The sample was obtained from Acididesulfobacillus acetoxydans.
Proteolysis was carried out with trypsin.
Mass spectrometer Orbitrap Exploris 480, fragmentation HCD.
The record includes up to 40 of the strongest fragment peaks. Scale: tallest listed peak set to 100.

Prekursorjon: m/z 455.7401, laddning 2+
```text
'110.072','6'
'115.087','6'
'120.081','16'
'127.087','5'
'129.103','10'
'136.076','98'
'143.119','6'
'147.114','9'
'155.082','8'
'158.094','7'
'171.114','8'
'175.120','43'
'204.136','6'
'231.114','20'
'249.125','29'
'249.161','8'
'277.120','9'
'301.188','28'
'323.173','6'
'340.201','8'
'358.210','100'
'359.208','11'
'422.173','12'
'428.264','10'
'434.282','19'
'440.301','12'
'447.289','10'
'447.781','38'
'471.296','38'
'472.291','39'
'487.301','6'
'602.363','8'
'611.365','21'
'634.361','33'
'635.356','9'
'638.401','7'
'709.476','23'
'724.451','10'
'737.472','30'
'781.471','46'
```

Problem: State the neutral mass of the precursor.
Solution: With 1.00728 as the proton mass, (m/z − 1.00728) × 2 = 909.466 Da.

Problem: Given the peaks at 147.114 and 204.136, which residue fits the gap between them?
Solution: A residue mass of 57.021, that of glycine (G), matches the observed gap of 57.022.

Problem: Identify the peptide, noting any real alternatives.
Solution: EFYLGPGK
Probability correct: 99%

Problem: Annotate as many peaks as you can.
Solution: 120.08: imm. F; 127.09: internal-GP-CO; 129.10: y1-H2O; 136.08: imm. Y; 143.12: internal-LG-CO; 147.11: y1; 155.08: internal-GP; 171.11: internal-LG; 204.14: y2; 249.13: a2; 277.12: b2; 301.19: y3; 340.20: y4-H2O; 358.21: y4; 422.17: b3-H2O; 471.30: y5; 634.36: y6

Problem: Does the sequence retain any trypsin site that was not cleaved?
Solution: No, none.

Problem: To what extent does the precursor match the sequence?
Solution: The error is +6.6 ppm, given a calculated m/z of 455.7371.